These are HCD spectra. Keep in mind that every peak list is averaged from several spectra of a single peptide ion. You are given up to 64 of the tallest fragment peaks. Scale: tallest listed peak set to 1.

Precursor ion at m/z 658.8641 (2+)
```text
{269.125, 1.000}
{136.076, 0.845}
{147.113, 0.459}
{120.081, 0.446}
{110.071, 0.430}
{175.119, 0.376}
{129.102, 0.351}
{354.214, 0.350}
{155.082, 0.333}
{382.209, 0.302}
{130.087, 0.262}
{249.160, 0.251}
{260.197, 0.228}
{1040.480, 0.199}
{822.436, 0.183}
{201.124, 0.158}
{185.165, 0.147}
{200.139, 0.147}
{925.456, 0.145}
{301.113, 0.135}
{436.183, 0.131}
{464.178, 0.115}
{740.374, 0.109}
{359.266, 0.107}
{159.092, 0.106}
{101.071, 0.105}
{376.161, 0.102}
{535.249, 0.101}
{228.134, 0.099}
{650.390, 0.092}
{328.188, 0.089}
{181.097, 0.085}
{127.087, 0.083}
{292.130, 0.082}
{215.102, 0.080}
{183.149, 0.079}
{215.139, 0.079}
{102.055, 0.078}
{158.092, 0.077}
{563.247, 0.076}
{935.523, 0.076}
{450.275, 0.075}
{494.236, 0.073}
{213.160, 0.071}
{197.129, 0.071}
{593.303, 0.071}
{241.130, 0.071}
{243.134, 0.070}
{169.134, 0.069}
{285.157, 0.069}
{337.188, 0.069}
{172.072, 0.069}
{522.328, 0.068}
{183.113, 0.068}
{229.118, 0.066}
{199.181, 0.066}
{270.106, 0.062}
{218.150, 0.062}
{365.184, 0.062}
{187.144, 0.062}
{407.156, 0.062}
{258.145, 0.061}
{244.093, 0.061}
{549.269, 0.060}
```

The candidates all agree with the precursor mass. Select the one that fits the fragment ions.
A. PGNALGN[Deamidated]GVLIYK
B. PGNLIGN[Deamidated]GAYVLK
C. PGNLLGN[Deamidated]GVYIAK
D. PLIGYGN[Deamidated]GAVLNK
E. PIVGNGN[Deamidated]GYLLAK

B. The b and y ions that match come to 3 for A, 10 for B, 8 for C, 1 for D and 2 for E.

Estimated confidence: 0.99
Annotation: 127.087 a2; 129.102 y1-H2O; 130.087 y1-NH3; 136.076 imm. Y; 147.113 y1; 155.082 b2; 172.072 int. GN; 185.165 int. VL-CO; 200.139 int. NL-CO; 213.160 int. VL; 228.134 int. NL; 241.130 a3; 244.093 int. N[Deamidated]GA; 260.197 y2; 269.125 b3; 285.157 int. GNL; 292.130 int. GAY; 301.113 int. GN[Deamidated]GA; 354.214 a4; 359.266 y3; 365.184 b4-NH3; 382.209 b4; 407.156 int. N[Deamidated]GAY; 522.328 y4; 650.390 y6; 822.436 y8; 935.523 y9